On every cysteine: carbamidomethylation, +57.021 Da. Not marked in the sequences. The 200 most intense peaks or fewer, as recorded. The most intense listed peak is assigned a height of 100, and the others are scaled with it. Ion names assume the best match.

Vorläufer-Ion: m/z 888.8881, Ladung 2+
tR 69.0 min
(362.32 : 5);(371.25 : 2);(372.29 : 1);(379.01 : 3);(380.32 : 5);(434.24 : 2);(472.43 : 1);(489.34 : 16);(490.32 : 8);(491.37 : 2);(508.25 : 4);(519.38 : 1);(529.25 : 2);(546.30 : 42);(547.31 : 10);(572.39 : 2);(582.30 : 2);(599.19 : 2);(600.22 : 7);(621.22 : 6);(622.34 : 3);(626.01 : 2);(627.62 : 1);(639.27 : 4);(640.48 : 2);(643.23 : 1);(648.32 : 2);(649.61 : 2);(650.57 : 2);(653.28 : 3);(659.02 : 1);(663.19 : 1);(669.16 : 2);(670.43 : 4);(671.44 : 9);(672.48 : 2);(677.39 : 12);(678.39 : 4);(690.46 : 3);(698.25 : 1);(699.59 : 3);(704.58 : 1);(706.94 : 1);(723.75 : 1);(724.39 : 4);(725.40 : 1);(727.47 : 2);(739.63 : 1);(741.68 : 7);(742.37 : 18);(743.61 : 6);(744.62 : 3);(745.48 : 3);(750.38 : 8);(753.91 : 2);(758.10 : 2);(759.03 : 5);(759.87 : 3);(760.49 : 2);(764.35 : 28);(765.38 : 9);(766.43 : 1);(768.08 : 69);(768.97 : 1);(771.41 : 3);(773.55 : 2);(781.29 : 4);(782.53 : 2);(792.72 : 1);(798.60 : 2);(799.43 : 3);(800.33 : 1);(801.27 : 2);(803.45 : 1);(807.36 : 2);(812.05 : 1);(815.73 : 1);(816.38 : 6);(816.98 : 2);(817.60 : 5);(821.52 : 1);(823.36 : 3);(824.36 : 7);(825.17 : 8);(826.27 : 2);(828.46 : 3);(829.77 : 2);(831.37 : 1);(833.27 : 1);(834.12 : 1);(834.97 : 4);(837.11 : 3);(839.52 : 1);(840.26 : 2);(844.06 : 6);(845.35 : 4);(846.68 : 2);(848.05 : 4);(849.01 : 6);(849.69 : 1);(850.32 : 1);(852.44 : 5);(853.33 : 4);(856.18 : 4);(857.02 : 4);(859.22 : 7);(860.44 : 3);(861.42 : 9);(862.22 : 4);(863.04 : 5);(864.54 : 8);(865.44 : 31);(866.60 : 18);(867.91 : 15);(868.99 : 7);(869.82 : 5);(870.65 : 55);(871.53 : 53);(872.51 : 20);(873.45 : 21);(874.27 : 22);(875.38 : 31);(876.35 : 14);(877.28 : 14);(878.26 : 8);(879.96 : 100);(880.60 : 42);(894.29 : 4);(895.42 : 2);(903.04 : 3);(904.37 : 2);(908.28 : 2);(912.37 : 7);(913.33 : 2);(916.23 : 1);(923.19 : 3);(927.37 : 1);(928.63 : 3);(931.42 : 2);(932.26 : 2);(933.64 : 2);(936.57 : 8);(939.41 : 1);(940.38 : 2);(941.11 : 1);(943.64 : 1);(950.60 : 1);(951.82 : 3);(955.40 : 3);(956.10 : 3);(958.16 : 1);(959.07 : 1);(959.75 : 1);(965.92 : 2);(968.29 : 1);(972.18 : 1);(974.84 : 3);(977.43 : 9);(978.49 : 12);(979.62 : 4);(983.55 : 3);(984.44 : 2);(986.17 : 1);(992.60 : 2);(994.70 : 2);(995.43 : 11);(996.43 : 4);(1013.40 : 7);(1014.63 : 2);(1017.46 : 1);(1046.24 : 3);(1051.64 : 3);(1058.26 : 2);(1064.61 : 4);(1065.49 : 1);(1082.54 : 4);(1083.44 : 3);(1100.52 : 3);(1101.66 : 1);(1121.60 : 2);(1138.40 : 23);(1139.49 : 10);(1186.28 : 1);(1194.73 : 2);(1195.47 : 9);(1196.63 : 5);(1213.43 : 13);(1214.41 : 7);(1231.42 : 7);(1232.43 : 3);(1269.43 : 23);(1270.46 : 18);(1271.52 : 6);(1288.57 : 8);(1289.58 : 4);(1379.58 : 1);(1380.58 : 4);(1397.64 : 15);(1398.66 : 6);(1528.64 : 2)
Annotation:
| m/z | ion |
|---|---|
| 362.32 | b3-H2O |
| 380.32 | b3 |
| 489.34 | y4 |
| 508.25 | b4 |
| 546.30 | y5 |
| 547.31 | y5+i |
| 639.27 | b5 |
| 677.39 | y6 |
| 678.39 | y6+i |
| 764.35 | y7 |
| 765.38 | y7+i |
| 768.08 | y13²⁺ |
| 771.41 | a6 |
| 781.29 | b6-H2O |
| 799.43 | b6 |
| 800.33 | b6+i |
| 865.44 | y8 |
| 866.60 | y8+i |
| 879.96 | prec-H2O²⁺ |
| 912.37 | b7 |
| 913.33 | b7+i |
| 978.49 | y9 |
| 979.62 | y9+i |
| 995.43 | b8-H2O |
| 1082.54 | b9-H2O |
| 1100.52 | b9 |
| 1101.66 | b9+i |
| 1138.40 | y10 |
| 1139.49 | y10+i |
| 1269.43 | y11 |
| 1270.46 | y11+i |
| 1288.57 | b11 |
| 1289.58 | b11+i |
| 1380.58 | y12-NH3 |
| 1397.64 | y12 |
| 1398.66 | y12+i |
Match: ELHQMCLTSMGPCGR (99%)
Modified residues: only the fixed ones; Calculated mass: 1775.7576 Da; Precursor error: +2.3 ppm; Order not fixed by the main ion series: E1-L2, P12-R15

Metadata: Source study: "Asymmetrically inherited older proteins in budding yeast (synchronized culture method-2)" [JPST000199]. The analysed material came from Saccharomyces cerevisiae. Sample conditions: run type: fraction series; material: mother cells; time: one synchronized cell cycle from virgin G1 cells; fraction: 16. Proteins were digested with trypsin. The instrument was LTQ Orbitrap. Low-resolution MS/MS; allow 0.5 m/z on fragment masses.